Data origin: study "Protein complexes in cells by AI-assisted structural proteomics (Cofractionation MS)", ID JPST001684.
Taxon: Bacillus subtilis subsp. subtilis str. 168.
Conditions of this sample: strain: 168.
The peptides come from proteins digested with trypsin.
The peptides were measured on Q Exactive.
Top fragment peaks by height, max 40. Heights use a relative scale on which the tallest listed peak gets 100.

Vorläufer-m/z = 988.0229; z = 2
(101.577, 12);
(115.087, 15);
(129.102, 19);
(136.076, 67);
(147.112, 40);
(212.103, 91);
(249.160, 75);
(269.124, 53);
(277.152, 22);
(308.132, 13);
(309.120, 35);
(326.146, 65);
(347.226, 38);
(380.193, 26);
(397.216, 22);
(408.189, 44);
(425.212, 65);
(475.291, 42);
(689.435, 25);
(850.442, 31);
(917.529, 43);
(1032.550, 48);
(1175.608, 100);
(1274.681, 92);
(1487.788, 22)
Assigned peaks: y1 +K 147.112 | y3 +SI 347.226 | y4 +Q 475.291 | y8 917.529 | y9 +D 1032.550 | y10 +E[Methyl] 1175.608 | y11 +V 1274.681 | y14 +GGV 1487.788 | b2 +LY 277.152 | y1-H2O 129.102 | a2 249.160 | internal PN 212.103 | internal PNG 269.124 | internal PNGG 326.146 | internal PNGGV 425.212 | imm(Y) 136.076
Assignment: LYPNGGVVE[Methyl]DEVTLQSIK
Probability correct: 90%
Elemental formula: C88H143N21O30
Bonds covered: 9 of 17
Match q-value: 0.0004
Stretches of unproven order: L1-Y2, P3-N4, G5-V7, E11-L14, S16-I17